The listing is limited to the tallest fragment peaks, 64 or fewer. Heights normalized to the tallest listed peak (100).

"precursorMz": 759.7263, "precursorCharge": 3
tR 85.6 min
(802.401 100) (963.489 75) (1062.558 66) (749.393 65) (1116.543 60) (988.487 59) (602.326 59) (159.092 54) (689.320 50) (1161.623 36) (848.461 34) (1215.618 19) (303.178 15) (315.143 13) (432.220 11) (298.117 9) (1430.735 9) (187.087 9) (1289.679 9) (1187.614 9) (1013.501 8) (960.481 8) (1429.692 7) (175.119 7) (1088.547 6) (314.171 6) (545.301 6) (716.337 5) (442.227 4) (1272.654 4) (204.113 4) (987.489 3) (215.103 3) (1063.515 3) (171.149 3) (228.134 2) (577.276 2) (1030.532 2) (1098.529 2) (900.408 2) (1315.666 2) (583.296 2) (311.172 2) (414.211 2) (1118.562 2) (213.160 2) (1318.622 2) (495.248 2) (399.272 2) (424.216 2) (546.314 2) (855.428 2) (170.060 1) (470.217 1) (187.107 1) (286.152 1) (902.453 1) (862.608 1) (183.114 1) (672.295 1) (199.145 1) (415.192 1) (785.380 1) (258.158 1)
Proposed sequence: RTTTNDLWQVVDVFGIEGAR
Match confidence: 0.99
Competing matches: none found
Mods: none
Mass error: +0.9 ppm
Intensity explained: 90%
Cleavages seen: 14 of 19
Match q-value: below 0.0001
Protein: DNA-directed RNA polymerase subunit (SMACR_05005, A0A8S9A4X7)
Protein's organism: Sordaria macrospora
Peaks accounted for:
| m/z | ion |
|---|---|
| 802.401 | b7 |
| 963.489 | y9 |
| 1062.558 | y10 |
| 749.393 | y7 |
| 1116.543 | b9 |
| 988.487 | b8 |
| 602.326 | y6 |
| 159.092 | imm W |
| 689.320 | b6 |
| 1161.623 | y11 |
| 848.461 | y8 |
| 1215.618 | b10 |
| 303.178 | y3 |
| 315.143 | int. WQ |
| 432.220 | y4 |
| 1289.679 | y12 |
| 1187.614 | a10 |
| 1429.692 | b12 |
| 175.119 | y1 |
| 1088.547 | a9 |
| 314.171 | int. VVD |
| 545.301 | y5 |
| 442.227 | int. QVVD |
| 1272.654 | y12-NH3 |
| 215.103 | int. VD |
| 171.149 | int. VV-CO |
| 228.134 | int. QV |
| 1098.529 | b9-H2O |
| 414.211 | y4-H2O |
| 187.107 | int. VD-CO |
| 286.152 | y3-NH3 |
| 672.295 | b6-NH3 |
| 199.145 | int. VV |
| 415.192 | y4-NH3 |
| 785.380 | b7-NH3 |
| 258.158 | b2 |

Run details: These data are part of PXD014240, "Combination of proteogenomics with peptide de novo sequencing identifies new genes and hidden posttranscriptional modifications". The sample material stems from Sordaria macrospora. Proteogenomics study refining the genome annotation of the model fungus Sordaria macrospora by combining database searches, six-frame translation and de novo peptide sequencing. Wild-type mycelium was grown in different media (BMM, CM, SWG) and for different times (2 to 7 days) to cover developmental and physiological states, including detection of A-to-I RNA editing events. Sample conditions: strain: R19027 (wild type); genotype: wild type; genome: PRJNA391581; material: mycelium; time: 7 days; medium: BMM liquid medium; method: trypsin digestion, pH 8. Protease: trypsin.